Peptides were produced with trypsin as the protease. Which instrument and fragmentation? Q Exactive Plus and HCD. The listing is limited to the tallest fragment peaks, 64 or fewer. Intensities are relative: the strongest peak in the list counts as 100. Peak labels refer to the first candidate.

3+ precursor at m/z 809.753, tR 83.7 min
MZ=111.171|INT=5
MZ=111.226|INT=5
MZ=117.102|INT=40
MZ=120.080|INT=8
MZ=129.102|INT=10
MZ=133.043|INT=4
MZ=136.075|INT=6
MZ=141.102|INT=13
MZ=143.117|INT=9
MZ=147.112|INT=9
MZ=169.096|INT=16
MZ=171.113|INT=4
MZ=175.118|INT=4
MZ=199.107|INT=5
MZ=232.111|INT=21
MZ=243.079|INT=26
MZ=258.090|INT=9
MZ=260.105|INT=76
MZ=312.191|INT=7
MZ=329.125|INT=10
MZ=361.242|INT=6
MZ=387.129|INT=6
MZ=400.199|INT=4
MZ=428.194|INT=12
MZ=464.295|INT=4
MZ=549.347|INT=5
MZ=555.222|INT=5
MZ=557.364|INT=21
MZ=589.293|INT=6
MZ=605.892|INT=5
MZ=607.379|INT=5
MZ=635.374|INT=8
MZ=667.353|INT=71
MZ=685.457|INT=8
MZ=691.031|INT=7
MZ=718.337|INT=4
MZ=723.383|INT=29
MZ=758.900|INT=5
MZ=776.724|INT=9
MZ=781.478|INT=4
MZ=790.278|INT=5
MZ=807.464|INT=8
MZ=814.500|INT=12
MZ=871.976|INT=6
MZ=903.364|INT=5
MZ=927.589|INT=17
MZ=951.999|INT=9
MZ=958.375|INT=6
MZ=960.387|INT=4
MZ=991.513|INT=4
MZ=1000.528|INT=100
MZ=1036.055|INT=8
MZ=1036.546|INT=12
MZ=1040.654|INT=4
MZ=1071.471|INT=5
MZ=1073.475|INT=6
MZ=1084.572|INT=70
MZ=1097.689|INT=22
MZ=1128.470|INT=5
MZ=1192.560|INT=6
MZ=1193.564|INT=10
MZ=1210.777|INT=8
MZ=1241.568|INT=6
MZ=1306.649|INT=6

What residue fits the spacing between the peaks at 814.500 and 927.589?
Observed 113.089, residue mass 113.084, matched to leucine or isoleucine (L/I).

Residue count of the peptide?
Residues: 22.

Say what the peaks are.
129.102 [y1-H2O]; 133.043 [imm. C(cam)]; 141.102 [internal PA-CO]; 143.117 [internal LG-CO]; 147.112 [y1]; 169.096 [internal PA]; 171.113 [internal LG]; 232.111 [a2]; 258.090 [internal C[Carbamidomethyl]P]; 260.105 [b2]; 329.125 [internal C[Carbamidomethyl]PA]; 361.242 [y3]; 387.129 [internal PC[Carbamidomethyl]E]; 400.199 [a4]; 428.194 [b4]; 464.295 [y8++]; 549.347 [y10++]; 555.222 [internal PAPC[Carbamidomethyl]E]; 557.364 [y5]; 605.892 [y11++]; 685.457 [y6]; 691.031 [y19+++]; 723.383 [y20+++]; 776.724 [y21+++]; 807.464 [y15++]; 814.500 [y7]; 927.589 [y8]; 951.999 [y17++]; 958.375 [b9]; 991.513 [y18-H2O++]; 1000.528 [y18++]; 1084.572 [y20++]; 1097.689 [y10]; 1210.777 [y11]

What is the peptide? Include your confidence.
VC[Carbamidomethyl]PAPC[Carbamidomethyl]EGSC[Carbamidomethyl]VLGIIEKPVTIK (99%)